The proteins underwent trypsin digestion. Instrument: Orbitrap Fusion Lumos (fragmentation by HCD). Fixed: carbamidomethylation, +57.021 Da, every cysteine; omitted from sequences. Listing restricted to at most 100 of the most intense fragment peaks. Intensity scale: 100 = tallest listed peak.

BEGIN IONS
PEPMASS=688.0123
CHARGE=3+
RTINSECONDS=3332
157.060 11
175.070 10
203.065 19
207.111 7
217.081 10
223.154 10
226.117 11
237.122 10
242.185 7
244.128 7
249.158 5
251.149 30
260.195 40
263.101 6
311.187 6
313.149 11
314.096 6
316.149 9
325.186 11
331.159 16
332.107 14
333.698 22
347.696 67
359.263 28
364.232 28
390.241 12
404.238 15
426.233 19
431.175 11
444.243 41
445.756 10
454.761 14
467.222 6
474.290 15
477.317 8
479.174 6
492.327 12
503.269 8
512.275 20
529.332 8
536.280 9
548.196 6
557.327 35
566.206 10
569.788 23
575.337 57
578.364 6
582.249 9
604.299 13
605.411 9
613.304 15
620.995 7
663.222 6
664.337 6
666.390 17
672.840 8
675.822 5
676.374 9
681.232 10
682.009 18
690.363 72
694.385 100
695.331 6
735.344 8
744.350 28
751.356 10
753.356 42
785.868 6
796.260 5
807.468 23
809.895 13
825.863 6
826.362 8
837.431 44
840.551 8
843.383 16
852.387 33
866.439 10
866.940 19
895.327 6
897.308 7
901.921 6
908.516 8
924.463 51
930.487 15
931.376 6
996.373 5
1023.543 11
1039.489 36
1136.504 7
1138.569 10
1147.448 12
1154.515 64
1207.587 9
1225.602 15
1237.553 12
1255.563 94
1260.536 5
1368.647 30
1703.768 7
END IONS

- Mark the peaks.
  260.195 (y2 +LK), 359.263 (y3 +V), 474.290 (y4 +D), 575.337 (y5 +T), 690.363 (y6 +D), 837.431 (y7 +F), 924.463 (y8 +S), 1039.489 (y9 +D), 1154.515 (y10 +D), 1255.563 (y11 +T), 1368.647 (y12 +L), 753.356 (y13 2+ +H), 809.895 (y14 2+ +I), 866.439 (y15 2+ +I), 930.487 (y16 2+ +K), 203.065 (b2 +SD), 331.159 (b3 +K), 444.243 (b4 +I), 557.327 (b5 +I), 694.385 (b6 +H), 347.696 (b6 2+), 807.468 (b7 +L), 404.238 (b7 2+), 908.516 (b8 +T), 454.761 (b8 2+), 1023.543 (b9 +D), 512.275 (b9 2+), 1138.569 (b10 +D), 569.788 (b10 2+), 1225.602 (b11 +S), 613.304 (b11 2+), 744.350 (b13 2+ +FD), 1703.768 (b15 +TD), 852.387 (b15 2+), 901.921 (b16 2+ +V), 242.185 (y2-H2O), 1136.504 (y10-H2O), 1237.553 (y11-H2O), 675.822 (y12-H2O 2+), 313.149 (b3-H2O), 426.233 (b4-H2O), 676.374 (b6-H2O), 445.756 (b8-H2O 2+), 503.269 (b9-H2O 2+), 1207.587 (b11-H2O), 604.299 (b11-H2O 2+), 735.344 (b13-H2O 2+), 785.868 (b14-H2O 2+), 843.383 (b15-H2O 2+), 175.070 (a2), 529.332 (a5), 666.390 (a6), 682.009 (prec-H2O 3+), 217.081 (int(TD)), 223.154 (int(IH-CO)), 244.128 (int(DK)), 251.149 (int(IH)), 263.101 (int(FD)), 314.096 (int(TDD-H2O)), 316.149 (int(TDV)), 332.107 (int(TDD)), 364.232 (int(IIH)), 431.175 (int(DTDV)), 467.222 (int(HLTD)), 477.317 (int(IIHL)), 479.174 (int(FDTD)), 492.327 (int(KIIH)), 866.940 (y15 2+ 13C)

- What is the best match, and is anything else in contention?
  SDKIIHLTDDSFDTDVLK
Assignment confidence: 0.99